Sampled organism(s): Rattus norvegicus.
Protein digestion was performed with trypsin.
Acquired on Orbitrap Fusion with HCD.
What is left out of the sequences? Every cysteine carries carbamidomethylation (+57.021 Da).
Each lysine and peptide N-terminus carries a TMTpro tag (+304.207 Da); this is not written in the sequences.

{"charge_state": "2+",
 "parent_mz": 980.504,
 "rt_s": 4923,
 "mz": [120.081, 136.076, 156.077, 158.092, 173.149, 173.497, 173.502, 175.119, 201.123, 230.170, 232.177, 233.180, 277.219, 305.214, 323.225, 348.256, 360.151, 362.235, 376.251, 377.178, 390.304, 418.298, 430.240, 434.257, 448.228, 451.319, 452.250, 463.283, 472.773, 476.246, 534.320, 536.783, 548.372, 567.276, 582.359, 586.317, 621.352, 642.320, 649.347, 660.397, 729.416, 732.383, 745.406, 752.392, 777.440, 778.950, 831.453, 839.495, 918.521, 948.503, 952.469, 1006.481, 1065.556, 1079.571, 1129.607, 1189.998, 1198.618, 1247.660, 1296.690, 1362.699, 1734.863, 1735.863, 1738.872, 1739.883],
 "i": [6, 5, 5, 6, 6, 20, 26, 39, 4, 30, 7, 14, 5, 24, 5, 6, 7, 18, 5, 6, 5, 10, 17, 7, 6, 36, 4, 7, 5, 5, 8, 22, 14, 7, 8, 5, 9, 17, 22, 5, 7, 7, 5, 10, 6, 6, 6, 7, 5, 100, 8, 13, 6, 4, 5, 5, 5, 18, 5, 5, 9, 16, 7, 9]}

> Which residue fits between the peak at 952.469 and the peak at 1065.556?
The interval measures 113.087 and matches leucine or isoleucine (L/I), residue mass 113.084.

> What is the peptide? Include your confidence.
GTADM[Oxidation]VLAELYVSDR (confident)

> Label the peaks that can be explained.
948.50 → precursor-CH4SO 2+
175.12 → y1
305.21 → cleaved tag
649.35 → b4
362.24 → b1
1247.66 → y11-CH4SO
752.39 → y6
621.35 → a4
534.32 → b3
952.47 → y8
732.38 → b5-CH4SO
360.15 → y3-NH3
463.28 → b2
831.45 → b6-CH4SO
158.09 → y1-NH3
1065.56 → y9
377.18 → y3
476.25 → y4
136.08 → imm(Y)
1079.57 → b8